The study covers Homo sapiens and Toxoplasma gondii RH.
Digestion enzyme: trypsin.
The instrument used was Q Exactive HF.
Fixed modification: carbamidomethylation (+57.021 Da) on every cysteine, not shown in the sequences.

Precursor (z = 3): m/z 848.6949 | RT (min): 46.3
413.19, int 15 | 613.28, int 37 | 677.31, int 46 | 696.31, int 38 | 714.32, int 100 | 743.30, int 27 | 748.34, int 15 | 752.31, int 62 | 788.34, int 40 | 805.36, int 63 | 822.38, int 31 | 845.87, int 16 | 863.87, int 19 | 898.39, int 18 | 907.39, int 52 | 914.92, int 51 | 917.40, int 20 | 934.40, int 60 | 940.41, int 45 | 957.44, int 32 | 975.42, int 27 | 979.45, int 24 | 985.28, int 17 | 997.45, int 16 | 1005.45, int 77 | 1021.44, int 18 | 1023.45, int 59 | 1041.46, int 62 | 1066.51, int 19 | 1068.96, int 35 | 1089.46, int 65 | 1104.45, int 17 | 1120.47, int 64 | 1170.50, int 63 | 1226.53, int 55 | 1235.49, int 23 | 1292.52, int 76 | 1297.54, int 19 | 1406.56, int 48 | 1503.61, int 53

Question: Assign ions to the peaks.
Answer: y6 677.31, y7 805.36, y8 934.40, y9 1005.45, y10 1120.47, y11 1235.49, y12 1292.52, y13 1406.56, y14 1503.61, y14^2+ 752.31, b3 413.19, b5 613.28, b6 714.32, b8 940.41, b9 1041.46, y7-NH3 788.34, y14-H2O^2+ 743.30, b6-H2O 696.31, b9-H2O 1023.45

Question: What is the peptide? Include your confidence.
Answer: FQHAETPETPNGDDAEQNCQGAK, probability 0.99